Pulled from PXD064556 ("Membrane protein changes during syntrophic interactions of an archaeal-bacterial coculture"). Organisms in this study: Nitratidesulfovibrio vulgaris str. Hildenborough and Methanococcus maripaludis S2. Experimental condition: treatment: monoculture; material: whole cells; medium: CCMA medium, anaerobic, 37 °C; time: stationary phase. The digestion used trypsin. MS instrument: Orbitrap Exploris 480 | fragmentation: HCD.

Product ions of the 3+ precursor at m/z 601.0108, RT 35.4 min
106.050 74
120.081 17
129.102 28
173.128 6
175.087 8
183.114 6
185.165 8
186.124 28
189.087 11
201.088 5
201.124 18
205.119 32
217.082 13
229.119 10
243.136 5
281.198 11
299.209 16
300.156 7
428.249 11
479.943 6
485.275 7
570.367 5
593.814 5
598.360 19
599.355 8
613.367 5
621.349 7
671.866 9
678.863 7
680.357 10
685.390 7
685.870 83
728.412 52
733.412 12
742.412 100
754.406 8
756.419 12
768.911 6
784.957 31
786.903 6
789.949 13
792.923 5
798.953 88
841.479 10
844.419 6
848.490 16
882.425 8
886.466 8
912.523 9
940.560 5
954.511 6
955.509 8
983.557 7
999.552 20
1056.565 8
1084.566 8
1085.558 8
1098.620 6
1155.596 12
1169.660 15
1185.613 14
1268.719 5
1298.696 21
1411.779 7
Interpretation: GKIEGLSASEIREILVS
Est. probability: 99%
PTMs: none | Chemical formula: C78H137N21O27 | Monoisotopic mass: 1799.9993 Da | Precursor mass error: +6.3 ppm | Cleavages seen: 11 of 16 | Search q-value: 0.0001 | Measured neutral mass: 1800.011 Da
Fragment assignments: 106.050 y1, 173.128 int LS-CO, 183.114 int LS-H2O, 186.124 b2, 189.087 int SE-CO, 201.124 int LS, 205.119 y2, 217.082 int SE, 243.136 int IE, 281.198 b3-H2O, 299.209 b3, 300.156 int IEG, 428.249 b4, 485.275 b5, 570.367 a6, 598.360 b6, 621.349 b12²⁺, 685.390 b7, 685.870 b13²⁺, 733.412 b14-H2O²⁺, 742.412 b14²⁺, 789.949 b15-H2O²⁺, 798.953 b15²⁺, 848.490 b16²⁺, 1098.620 y10-H2O